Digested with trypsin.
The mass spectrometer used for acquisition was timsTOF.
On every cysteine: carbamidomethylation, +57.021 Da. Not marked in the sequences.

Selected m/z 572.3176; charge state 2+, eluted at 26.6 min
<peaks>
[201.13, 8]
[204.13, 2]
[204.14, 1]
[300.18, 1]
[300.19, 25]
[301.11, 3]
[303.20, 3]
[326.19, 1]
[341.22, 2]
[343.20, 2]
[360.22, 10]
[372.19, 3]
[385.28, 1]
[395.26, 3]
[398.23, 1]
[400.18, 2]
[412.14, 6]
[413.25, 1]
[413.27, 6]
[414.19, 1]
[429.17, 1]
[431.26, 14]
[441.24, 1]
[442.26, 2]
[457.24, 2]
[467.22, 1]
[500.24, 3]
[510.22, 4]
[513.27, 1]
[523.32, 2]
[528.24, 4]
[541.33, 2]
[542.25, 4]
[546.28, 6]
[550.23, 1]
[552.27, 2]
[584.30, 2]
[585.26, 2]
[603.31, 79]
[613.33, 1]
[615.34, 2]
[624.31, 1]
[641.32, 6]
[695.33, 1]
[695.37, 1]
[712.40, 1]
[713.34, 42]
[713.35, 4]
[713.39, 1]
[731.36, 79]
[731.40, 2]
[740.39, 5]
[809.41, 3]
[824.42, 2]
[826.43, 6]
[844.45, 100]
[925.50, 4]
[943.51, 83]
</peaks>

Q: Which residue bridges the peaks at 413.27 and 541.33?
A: Spacing 128.06 -> glutamine (Q), residue mass 128.06.

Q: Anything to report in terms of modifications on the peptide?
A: No.

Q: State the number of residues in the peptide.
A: A total of 12 residues.

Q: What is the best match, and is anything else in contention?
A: {"TVVLQGDAGVGK": "confident, 99%"}

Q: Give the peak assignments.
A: 204.14 = y2, 303.20 = y3, 360.22 = y4, 431.26 = y5, 546.28 = y6, 603.31 = y7, 731.36 = y8, 844.45 = y9, 943.51 = y10, 300.19 = b3, 413.27 = b4, 541.33 = b5, 343.20 = y4-NH3, 713.35 = y8-H2O, 826.43 = y9-H2O, 925.50 = y10-H2O, 395.26 = b4-H2O, 523.32 = b5-H2O, 695.37 = b7-H2O, 385.28 = a4, 301.11 = internal QGD, 341.22 = internal VLQ

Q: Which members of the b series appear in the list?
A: b3, b4 and b5.

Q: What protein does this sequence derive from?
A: NLR family pyrin domain containing 8 (NLRP8, E1BL33), residues 207 to 218.

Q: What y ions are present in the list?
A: y2, y3, y4, y5, y6, y7, y8, y9 and y10.

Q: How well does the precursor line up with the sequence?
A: Theoretical m/z = 572.3220, thus error = -7.8 ppm.